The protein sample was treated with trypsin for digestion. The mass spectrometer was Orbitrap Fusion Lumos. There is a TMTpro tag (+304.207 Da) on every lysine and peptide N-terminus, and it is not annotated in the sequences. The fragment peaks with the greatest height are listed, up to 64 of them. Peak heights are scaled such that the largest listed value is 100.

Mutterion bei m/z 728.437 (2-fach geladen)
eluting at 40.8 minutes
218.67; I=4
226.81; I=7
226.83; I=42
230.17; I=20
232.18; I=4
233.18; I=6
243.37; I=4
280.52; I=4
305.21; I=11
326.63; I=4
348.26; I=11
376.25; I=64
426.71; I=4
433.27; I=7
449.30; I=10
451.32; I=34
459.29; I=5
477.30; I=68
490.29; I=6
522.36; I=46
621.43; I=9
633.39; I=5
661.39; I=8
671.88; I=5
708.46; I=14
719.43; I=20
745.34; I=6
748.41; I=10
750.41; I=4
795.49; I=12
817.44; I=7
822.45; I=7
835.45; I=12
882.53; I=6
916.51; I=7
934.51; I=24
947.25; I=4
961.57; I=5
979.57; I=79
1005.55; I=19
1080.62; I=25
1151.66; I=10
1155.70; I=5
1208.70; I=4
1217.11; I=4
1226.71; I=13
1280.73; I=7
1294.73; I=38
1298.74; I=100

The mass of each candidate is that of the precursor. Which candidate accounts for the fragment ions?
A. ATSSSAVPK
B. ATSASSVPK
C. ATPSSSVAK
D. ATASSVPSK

(C)
Compare the matched b and y ions: 7 for A, 7 for B, 16 for C and 7 for D.

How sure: 99%
Annotated peaks: 451.32 [y_1]; 522.36 [y_2]; 621.43 [y_3]; 708.46 [y_4]; 795.49 [y_5]; 882.53 [y_6]; 979.57 [y_7]; 490.29 [y_7++]; 1080.62 [y_8]; 376.25 [b_1]; 477.30 [b_2]; 661.39 [b_4]; 748.41 [b_5]; 835.45 [b_6]; 934.51 [b_7]; 1005.55 [b_8]; 961.57 [y_7-H2O]; 459.29 [b_2-H2O]; 817.44 [b_6-H2O]; 916.51 [b_7-H2O]; 348.26 [a_1]; 449.30 [a_2]; 633.39 [a_4]; 719.43 [prec-H2O++]; 305.21 [cleaved tag]